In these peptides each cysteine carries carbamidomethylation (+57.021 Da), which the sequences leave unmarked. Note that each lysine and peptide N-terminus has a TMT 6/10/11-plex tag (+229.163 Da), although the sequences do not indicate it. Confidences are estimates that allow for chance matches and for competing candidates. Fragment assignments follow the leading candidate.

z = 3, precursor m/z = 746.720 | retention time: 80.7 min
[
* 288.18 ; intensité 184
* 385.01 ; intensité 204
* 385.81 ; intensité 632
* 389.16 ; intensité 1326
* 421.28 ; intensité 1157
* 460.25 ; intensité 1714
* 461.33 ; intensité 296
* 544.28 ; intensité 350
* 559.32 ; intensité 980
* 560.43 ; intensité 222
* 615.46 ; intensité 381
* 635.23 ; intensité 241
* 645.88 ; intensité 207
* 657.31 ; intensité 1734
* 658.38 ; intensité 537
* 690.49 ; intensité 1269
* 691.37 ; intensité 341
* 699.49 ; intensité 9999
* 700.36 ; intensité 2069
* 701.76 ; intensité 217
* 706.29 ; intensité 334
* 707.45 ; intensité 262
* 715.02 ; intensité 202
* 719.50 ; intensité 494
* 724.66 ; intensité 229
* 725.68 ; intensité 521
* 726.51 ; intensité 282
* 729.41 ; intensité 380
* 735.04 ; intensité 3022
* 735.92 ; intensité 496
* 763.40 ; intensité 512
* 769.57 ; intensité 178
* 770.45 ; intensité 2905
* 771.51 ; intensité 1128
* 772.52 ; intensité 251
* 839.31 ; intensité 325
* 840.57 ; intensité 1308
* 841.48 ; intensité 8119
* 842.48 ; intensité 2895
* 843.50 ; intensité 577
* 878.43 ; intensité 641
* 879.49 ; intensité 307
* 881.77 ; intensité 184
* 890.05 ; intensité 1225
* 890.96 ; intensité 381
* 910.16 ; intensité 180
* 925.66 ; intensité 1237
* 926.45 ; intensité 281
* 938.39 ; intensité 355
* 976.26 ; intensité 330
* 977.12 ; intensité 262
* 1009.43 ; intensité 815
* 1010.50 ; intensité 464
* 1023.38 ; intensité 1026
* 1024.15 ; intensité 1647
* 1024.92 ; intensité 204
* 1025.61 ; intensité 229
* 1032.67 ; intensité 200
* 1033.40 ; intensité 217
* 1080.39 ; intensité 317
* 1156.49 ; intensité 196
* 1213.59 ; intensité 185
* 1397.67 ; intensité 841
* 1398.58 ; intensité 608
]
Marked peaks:
288.18 y2
389.16 y3
460.25 y4
559.32 y5
706.29 y6
763.40 y7
878.43 y8
1009.43 y9
1156.49 y10
1213.59 y11
1397.67 y13
699.49 y13^2
735.04 y14^2
544.28 b4
657.31 b5
770.45 b6
841.48 b7
421.28 b7^2
938.39 b8
1025.61 b9
615.46 b11^2
840.57 b15^2
890.05 b16^2
925.66 b17^2
690.49 y13-H2O^2
729.41 b13-H2O^2
1023.38 b19-H2O^2
461.33 y4+i
560.43 y5+i
658.38 b5+i
771.51 b6+i
842.48 b7+i
879.49 y8+i
1010.50 y9+i
1398.58 y13+i
Best hit: AGADIIAPSGM(ox)MDGFVATIR - highly likely
Modified residues: oxidation on M11
Formula: C94[13C]4H161N24[15N]O30S2
Calculated mass: 2237.1387 Da
Intensity explained: 80%
Bonds covered: 15 of 19
From protein: Delta-aminolevulinic acid dehydratase (hemB, P43087)
Position in protein: 160-179
Protein's organism: Synechococcus elongatus
Order not shown by the fragments: A1-D4, I19-R20

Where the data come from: The sample was obtained from Synechococcus elongatus PCC 7942 = FACHB-805. Conditions of this sample: strain: PCC 7942; time: dawn; extract: soluble supernatant fraction. The peptides result from digestion with trypsin. Data were collected with CID fragmentation on Orbitrap Fusion Lumos. Fragment m/z values are accurate only to about 0.5.